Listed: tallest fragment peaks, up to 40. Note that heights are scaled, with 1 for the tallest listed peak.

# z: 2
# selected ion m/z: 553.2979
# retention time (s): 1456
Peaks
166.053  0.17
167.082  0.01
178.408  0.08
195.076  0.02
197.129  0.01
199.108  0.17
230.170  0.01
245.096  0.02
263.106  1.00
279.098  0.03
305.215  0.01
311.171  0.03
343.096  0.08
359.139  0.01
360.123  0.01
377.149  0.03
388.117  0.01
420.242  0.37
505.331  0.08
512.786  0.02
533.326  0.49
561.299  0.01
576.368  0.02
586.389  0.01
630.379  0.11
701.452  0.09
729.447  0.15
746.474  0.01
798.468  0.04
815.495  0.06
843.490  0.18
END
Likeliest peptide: [TMTpro]-DIPVNPM[Oxidation]
Certainty: 99%
Modified residues: a TMTpro tag on the N-terminus and oxidation on M7
Chemical formula: C42[13C]7H81N9[15N]2O15S
Matched intensity: 89%
Cleavages seen: 6 of 6
From protein: Antithrombin-III (SERPINC1, P41361)
Peptide ends: one end was not made by the enzyme
Residues whose order the peaks leave open: none
Annotated peaks:
166.053  y1+
263.106  y2+
377.149  y3+
420.242  b1+
533.326  b2+
630.379  b3+
729.447  b4+
843.490  b5+
199.108  y2-CH4SO+
245.096  y2-H2O+
359.139  y3-H2O+
360.123  y3-NH3+
505.331  a2+
701.452  a4+
815.495  a5+
197.129  PV internal
311.171  PVN internal
305.215  cleaved tag

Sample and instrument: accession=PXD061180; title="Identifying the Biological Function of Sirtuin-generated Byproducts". The specimen is from Homo sapiens. The sample: strain: HCT116; material: cell lysate; extract: soluble fraction after 48-58 °C heat gradient; multiplexed treatments: water control, O-acetyl-ADP-ribose, ADP-ribose, nicotinamide, NAD, AMP (1 mM each). enzyme=trypsin. Fragmentation by HCD; spectra measured on Orbitrap Fusion Lumos.